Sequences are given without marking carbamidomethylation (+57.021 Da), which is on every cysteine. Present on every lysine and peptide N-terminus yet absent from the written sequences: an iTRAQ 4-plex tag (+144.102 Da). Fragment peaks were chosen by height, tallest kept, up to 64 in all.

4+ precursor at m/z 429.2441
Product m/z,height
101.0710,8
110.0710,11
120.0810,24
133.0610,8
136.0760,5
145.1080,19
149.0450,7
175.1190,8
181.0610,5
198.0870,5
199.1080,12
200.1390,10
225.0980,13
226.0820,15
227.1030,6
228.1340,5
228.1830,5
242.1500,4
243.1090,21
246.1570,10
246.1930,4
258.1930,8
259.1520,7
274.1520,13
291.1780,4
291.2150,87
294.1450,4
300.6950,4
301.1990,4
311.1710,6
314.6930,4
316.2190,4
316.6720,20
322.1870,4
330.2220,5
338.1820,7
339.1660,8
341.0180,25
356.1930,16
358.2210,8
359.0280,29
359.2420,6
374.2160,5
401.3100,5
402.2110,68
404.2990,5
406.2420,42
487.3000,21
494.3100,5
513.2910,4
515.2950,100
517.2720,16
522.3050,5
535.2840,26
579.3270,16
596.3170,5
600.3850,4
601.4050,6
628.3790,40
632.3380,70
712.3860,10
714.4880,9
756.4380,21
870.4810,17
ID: EQLIQNLVPEDK
Chance of being right: 99%
PTMs: only the fixed ones
Precursor mass error: -4.6 ppm
Share of listed intensity explained: 68%
Bonds covered: 10 of 11
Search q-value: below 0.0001
From protein: L-lactate dehydrogenase C chain (Ldhc, P00342)
Position in protein: 6-17
Taxon: Mus musculus
Stretches of unproven order: L7-V8
Labelled peaks: 101.0710 (immonium Q), 145.1080 (cleaved tag), 199.1080 (int PE-CO), 200.1390 (int NL-CO), 227.1030 (int PE), 228.1340 (int NL), 242.1500 (int QL), 243.1090 (int QN), 246.1570 (a1+), 274.1520 (b1+), 291.2150 (y1+), 316.6720 (y4++), 356.1930 (int IQN), 374.2160 (a2+), 402.2110 (b2+), 406.2420 (y2+), 487.3000 (a3+), 515.2950 (b3+), 517.2720 (y3-H2O+), 535.2840 (y3+), 600.3850 (a4+), 628.3790 (b4+), 632.3380 (y4+), 756.4380 (b5+), 870.4810 (b6+)

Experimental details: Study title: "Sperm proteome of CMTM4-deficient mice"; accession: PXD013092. This sample is of Mus musculus origin. Recorded for this sample: material: sperm; itraq mix: Cmtm4 knockout and wild type. For digestion, trypsin was used. Acquired on Q Exactive.